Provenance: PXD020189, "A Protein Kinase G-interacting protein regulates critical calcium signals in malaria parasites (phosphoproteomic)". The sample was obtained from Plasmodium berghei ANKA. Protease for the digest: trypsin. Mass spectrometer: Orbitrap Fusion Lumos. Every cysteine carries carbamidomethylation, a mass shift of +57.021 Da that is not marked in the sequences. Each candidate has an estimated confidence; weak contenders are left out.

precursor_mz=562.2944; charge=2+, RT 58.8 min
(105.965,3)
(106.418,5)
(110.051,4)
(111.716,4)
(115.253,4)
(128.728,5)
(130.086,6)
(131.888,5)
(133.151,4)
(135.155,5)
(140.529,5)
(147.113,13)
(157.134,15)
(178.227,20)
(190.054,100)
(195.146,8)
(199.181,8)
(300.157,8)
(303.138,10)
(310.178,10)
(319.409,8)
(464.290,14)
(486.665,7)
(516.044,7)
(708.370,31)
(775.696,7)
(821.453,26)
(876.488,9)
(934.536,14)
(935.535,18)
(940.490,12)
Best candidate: (ac)-M(ox)ILANNVYK
Conf.: almost certain
Error: -0.1 ppm
Share of listed intensity explained: 53%
Backbone bonds with an ion: 5 of 8
Organism: Plasmodium berghei
Measured neutral mass: 1122.574 Da
Stretches of unproven order: A4-V7
Fragment annotation: 130.086 [y1-17], 147.113 [y1], 190.054 [b1], 303.138 [b2], 310.178 [y2], 708.370 [y6], 821.453 [y7], 934.536 [y8]